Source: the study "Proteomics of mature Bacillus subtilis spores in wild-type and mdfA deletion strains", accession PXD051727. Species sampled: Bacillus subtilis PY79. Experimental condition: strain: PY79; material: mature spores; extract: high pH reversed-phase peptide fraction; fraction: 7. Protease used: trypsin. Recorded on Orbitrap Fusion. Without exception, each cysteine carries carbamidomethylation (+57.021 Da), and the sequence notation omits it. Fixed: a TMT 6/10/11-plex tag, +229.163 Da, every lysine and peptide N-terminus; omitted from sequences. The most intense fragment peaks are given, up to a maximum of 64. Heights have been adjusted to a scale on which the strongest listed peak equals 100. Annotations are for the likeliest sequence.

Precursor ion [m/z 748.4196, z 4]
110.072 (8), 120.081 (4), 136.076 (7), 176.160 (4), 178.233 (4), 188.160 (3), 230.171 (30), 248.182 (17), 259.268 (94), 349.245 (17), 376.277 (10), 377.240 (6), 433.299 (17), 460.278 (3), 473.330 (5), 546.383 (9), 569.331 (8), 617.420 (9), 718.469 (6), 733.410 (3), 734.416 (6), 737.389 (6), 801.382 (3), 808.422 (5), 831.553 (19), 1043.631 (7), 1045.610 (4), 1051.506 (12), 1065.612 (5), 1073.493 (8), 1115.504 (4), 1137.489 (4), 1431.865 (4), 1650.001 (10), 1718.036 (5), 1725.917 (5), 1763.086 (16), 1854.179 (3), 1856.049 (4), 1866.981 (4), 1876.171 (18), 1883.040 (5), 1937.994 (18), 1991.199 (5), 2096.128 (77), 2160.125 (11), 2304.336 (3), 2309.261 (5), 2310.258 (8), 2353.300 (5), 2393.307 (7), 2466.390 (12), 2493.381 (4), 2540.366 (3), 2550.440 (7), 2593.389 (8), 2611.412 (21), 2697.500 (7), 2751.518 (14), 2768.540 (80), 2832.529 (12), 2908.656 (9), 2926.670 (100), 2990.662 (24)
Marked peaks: b15-CH4SO (2096.128), intact tag (230.171), prec (2990.662), y6 (831.553), y13 (1876.171), a1 (349.245), y2 (433.299), y12 (1763.086), b8-CH4SO (1051.506), b15 (2160.125), y1 (376.277), y11 (1650.001), y3 (546.383), y4 (617.420), b17-CH4SO (2310.258), y20-CH4SO (2550.440), imm. Y (136.076), b5-CH4SO (737.389), b1 (377.240), y5 (718.469), y14 (1991.199), y8 (1065.612), b6-CH4SO (808.422), b8 (1115.504), imm. F (120.081), b5 (801.382), b2-CH4SO (460.278), b19-H2O (2540.366), y18 (2304.336)
What it could be:
* FM[Oxidation]YGGAQDLLQVKPDLTALGK with a sodium ion in place of a proton (+21.982 Da); the site is not settled (90%)